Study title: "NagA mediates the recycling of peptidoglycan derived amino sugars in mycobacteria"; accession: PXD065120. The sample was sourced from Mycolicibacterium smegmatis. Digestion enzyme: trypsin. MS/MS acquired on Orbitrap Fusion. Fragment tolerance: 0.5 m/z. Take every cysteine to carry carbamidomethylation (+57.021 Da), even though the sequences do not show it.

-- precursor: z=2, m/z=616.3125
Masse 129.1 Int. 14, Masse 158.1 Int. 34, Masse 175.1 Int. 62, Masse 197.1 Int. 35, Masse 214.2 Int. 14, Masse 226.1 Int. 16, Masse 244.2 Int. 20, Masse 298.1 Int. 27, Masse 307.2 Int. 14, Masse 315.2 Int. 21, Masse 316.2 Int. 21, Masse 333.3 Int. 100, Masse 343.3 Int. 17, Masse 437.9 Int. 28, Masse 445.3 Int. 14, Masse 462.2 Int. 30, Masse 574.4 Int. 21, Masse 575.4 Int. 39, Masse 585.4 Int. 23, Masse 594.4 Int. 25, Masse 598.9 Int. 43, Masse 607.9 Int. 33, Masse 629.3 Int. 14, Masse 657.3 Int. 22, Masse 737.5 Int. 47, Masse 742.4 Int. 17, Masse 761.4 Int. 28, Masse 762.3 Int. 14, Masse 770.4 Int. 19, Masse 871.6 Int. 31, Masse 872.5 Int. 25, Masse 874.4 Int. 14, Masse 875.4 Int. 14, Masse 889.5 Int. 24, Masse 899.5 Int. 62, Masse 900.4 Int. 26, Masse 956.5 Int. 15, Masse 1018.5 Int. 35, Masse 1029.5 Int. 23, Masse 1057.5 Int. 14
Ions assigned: 175.1 y1 +R, 333.3 y3 +GT, 462.2 y4 +E, 575.4 y5 +I, 761.4 y6 +W, 889.5 y7 +Q, 1018.5 y8 +E, 214.2 b2 +GR, 343.3 b3 +E, 657.3 b5 +QW, 770.4 b6 +I, 899.5 b7 +E, 956.5 b8 +G, 1057.5 b9 +T, 158.1 y1-NH3, 197.1 b2-NH3, 629.3 a5, 742.4 a6, 1029.5 a9, 315.2 a3 or y3-H2O, 445.3 y7 2+ or y4-NH3, 762.3 y6 13C, 900.4 b7 13C
First choice: GREQWIEGTR
Certainty: 99%
Mods: none
Chemical formula: C52H82N18O17
Calculated mass: 1230.6105 Da
Cleavages seen: 8 of 9
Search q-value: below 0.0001
Protein's organism: Mycolicibacterium smegmatis
Neutral mass: 1230.610 Da
Order not fixed by the main ion series: G1-R2